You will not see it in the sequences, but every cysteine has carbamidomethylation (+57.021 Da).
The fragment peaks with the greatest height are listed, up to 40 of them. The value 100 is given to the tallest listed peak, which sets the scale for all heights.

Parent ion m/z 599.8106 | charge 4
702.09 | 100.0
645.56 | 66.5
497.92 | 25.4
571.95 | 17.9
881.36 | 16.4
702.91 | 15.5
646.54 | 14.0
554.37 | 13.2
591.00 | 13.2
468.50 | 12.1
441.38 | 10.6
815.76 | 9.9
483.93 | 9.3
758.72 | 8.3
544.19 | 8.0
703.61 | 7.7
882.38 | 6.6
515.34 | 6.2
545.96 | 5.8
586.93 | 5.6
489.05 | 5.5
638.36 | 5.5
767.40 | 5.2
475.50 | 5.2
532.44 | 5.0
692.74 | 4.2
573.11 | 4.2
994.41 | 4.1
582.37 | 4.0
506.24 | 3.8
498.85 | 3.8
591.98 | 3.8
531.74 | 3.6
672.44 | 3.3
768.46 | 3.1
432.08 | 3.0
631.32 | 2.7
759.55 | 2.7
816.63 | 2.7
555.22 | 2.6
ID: NHATDVENILFLRPEQEKDK (90%)
Calculated mass: 2395.2132 Da; Error: +0.0 ppm; Share of listed intensity explained: 69%; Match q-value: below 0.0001; Neutral mass: 2395.213 Da; Residues whose order the peaks leave open: N1-V6, L12-K20
Ions assigned:
b8++	441.38
y11+++	468.50
b9++	497.92
y13+++	544.19
b10++	554.37
y9++	571.95
b6	638.36
y10++	645.56
y11++	702.09
y12++	758.72
b7	767.40
b7 M+1	768.46
y13++	815.76
b8	881.36
b8 M+1	882.38
b9	994.41

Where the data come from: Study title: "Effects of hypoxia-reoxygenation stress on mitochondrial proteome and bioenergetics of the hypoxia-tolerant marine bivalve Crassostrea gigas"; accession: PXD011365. The specimen is from Magallana gigas. Recorded for this sample: material: gill mitochondria; extract: phosphoprotein-enriched mitochondrial proteins. Digested with trypsin. Fragment tolerance: 0.5 m/z.